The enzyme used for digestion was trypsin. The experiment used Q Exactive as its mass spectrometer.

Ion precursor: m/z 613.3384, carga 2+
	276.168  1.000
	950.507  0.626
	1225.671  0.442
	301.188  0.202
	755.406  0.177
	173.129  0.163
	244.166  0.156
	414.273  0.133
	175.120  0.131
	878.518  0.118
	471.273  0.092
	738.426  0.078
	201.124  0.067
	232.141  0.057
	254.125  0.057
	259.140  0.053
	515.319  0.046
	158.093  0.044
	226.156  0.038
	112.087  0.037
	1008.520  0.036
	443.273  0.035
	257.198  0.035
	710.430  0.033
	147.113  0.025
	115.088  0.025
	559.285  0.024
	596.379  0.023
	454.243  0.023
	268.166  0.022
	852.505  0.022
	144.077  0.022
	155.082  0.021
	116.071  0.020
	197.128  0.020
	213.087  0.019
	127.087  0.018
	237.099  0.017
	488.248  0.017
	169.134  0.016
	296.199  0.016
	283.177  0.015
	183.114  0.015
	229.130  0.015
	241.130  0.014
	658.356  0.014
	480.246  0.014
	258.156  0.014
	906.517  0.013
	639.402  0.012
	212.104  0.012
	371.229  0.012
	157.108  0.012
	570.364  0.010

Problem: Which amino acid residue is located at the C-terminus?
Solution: Arginine, symbol R.

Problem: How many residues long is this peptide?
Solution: Peptide length = 11 residues.

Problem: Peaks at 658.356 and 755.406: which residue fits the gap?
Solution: The gap amounts to 97.050; the matching residue is proline (P) at residue mass 97.053.

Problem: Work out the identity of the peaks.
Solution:
175.12: y1
276.17: y2
488.25: y4
559.29: y5
658.36: y6
755.41: y7
201.12: b2
471.27: b4
738.43: b7
950.51: b9
157.11: y1-H2O
158.09: y1-NH3
258.16: y2-H2O
259.14: y2-NH3
1008.52: y9-NH3
183.11: b2-H2O
454.24: b4-NH3
173.13: a2
443.27: a4
710.43: a7
1225.67: prec
169.13: internal-PV-CO
197.13: internal-PV
213.09: internal-PD
268.17: internal-PVA
480.25: internal-PVAPD
112.09: R-NH3 immonium

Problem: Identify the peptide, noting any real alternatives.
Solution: SINRPVAPDTR (0.99)